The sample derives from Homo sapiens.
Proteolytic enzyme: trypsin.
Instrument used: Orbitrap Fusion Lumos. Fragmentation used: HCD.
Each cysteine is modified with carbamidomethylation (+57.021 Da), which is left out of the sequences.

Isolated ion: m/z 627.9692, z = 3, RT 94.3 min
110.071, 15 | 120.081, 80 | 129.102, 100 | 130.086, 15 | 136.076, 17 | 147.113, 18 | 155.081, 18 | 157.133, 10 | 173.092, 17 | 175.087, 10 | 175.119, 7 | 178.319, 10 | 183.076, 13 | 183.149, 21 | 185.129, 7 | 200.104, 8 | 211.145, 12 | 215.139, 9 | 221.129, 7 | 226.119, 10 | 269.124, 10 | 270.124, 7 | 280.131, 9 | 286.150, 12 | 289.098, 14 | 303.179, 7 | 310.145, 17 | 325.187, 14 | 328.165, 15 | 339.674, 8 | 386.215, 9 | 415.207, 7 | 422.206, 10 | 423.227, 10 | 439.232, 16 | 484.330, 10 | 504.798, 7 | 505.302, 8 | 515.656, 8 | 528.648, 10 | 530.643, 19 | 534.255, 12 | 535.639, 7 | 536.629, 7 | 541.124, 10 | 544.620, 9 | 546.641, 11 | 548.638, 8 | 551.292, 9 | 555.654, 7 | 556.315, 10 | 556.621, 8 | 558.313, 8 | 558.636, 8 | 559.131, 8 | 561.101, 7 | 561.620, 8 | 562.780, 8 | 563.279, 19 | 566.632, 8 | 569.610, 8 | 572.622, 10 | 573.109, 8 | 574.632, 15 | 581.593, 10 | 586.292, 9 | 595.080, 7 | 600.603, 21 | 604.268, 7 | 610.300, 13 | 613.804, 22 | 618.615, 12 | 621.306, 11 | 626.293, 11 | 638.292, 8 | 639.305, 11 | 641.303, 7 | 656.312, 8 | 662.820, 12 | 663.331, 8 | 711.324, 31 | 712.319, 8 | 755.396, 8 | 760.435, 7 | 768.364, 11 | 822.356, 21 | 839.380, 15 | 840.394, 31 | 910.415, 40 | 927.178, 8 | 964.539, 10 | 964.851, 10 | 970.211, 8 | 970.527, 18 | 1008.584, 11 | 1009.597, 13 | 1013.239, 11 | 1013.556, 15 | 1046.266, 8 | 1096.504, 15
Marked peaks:
m/z 120.081: imm F
m/z 129.102: y1-H2O
m/z 130.086: y1-NH3
m/z 147.113: y1
m/z 173.092: a2
m/z 183.076: b2-H2O
m/z 280.131: b3-H2O
m/z 310.145: y2
m/z 325.187: int(PLN)
m/z 423.227: y3
m/z 439.232: int(PLNN)
m/z 534.255: y4-NH3
m/z 551.292: y4
m/z 621.306: b6-H2O
m/z 639.305: b6
m/z 711.324: y5
m/z 768.364: b7-H2O
m/z 822.356: y6-NH3
m/z 839.380: y6
m/z 910.415: y7
m/z 1096.504: y9
Proposed sequence: EAPLNNFSVAQCQLM(diox)K
Confidence: 90%
Close rivals: none
Calculated monoisotopic mass: 1880.8761 Da; Precursor mass error: +5.1 ppm; Backbone bonds with an ion: 9 of 15; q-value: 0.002; Source protein: RAC-alpha serine/threonine-protein kinase (AKT1, P31749); Protein positions: 49-64; Organism: Homo sapiens; Measured neutral mass: 1880.886 Da; Residues whose order the peaks leave open: E1-N6, S8-V9